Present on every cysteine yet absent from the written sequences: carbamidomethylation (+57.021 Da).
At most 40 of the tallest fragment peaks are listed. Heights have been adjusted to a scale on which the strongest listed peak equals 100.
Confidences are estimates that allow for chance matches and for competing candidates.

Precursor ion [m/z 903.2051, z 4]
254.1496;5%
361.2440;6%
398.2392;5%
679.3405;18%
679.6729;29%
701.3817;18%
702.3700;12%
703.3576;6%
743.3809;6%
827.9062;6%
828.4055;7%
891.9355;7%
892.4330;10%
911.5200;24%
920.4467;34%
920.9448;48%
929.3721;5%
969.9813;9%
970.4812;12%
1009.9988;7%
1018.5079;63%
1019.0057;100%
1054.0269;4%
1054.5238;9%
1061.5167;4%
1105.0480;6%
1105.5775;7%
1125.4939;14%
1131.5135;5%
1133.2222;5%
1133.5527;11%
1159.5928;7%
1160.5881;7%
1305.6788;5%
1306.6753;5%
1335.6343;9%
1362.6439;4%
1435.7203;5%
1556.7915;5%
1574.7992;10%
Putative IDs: none found
Observed mass: 3608.791 Da

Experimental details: Biological source: Cupriavidus necator H16. Sample conditions: strain: H16 (DSM 428); genome: GCA_000009285.2; material: whole cells; setting: chemostat steady state; medium: minimal medium, ammonium limitation (fructose carbon source); dilution rate: 0.20 per hour. The digest was prepared with trypsin. Spectra were recorded on Q Exactive HF using HCD fragmentation.